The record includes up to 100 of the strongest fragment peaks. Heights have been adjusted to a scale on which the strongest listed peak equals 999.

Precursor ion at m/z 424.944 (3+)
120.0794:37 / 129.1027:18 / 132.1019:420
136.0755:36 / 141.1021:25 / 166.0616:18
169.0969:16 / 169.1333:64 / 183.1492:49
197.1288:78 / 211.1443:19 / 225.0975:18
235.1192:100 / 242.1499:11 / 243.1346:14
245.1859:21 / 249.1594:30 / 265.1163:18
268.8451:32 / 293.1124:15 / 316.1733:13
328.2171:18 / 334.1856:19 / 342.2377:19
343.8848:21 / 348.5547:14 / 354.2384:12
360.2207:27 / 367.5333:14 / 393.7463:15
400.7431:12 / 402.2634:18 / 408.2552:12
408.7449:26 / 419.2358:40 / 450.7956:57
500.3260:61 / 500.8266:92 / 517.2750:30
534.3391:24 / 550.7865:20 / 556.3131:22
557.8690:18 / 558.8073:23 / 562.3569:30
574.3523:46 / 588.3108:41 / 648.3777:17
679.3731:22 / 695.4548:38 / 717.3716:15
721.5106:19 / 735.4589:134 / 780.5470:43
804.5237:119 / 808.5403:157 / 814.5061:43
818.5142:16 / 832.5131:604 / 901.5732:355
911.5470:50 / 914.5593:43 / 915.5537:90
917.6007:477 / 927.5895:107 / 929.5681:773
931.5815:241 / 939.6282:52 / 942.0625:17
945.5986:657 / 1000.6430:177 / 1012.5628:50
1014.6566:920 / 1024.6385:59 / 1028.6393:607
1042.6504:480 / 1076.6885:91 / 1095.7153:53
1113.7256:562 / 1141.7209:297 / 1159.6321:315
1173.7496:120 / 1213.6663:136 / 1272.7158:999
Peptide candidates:
1. VPHSKRLLPLL | 99%
PTMs: none
Formula: C60H105N17O13
Calculated mass: 1271.8078 Da
Bonds covered: 7 of 10
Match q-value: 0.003
Protein: Mitochondrial outer membrane protein SLC25A46 (SLC25A46, Q96AG3)
Location: 252-262
Residues whose order the peaks leave open: S4-L7
Peak identities: 132.1019 (y1), 169.1333 (a2), 197.1288 (b2), 245.1859 (y2), 316.1733 (b3-H2O), 334.1856 (b3), 342.2377 (y3), 354.2384 (y6-NH3++), 400.7431 (b7-H2O++), 562.3569 (b10-H2O++), 818.5142 (b7), 914.5593 (b8-NH3), 931.5815 (b8), 939.6282 (y8), 1000.6430 (a9), 1028.6393 (b9), 1076.6885 (y9), 1113.7256 (a10), 1141.7209 (b10), 1173.7496 (y10)

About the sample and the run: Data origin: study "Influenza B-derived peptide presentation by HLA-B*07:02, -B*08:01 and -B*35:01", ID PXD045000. Species sampled: Homo sapiens. Experimental condition: strain: C1R.B*07:02; material: B-lymphoblastoid cells; genotype: transfected with HLA-B*07:02; treatment: uninfected; extract: HLA class I peptides immunopurified with W6/32 antibody; fraction: pool 9. Protease treatment was omitted before the peptides were measured. The instrument used was Q Exactive.